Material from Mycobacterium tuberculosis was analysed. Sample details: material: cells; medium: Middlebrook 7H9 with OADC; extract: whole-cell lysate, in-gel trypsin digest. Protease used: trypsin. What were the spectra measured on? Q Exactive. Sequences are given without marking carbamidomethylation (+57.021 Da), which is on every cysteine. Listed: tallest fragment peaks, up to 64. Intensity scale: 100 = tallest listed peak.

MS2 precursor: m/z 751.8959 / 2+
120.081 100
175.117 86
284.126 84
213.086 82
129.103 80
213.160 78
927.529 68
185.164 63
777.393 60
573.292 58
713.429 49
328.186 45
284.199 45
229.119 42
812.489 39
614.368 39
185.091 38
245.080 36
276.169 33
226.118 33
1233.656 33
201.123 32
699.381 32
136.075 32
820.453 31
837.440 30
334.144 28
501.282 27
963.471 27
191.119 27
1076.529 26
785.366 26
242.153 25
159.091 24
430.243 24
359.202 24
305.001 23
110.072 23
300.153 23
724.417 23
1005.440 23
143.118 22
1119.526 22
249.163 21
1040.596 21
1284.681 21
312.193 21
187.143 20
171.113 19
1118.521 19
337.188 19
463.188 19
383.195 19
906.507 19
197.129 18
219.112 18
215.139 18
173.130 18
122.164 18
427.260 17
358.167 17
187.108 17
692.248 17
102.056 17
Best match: FADELDVVLAAPSR
Est. probability: 0.99
Other contenders: -
Error: -0.3 ppm; Cleavages seen: 11 of 13; Organism: Mycobacterium tuberculosis; Precursor neutral mass: 1501.777 Da; Residues whose order the peaks leave open: F1-A2, P12-S13
Fragment assignments: y1 at 175.117 | y3 at 359.202 | y4 at 430.243 | y5 at 501.282 | y6 at 614.368 | y7 at 713.429 | y8 at 812.489 | y9 at 927.529 | y10 at 1040.596 | y12 at 1284.681 | b2 at 219.112 | b3 at 334.144 | b4 at 463.188 | a2 at 191.119 | int(VLA) at 284.199 | int(LDV) at 328.186 | imm. E at 102.056 | imm. F at 120.081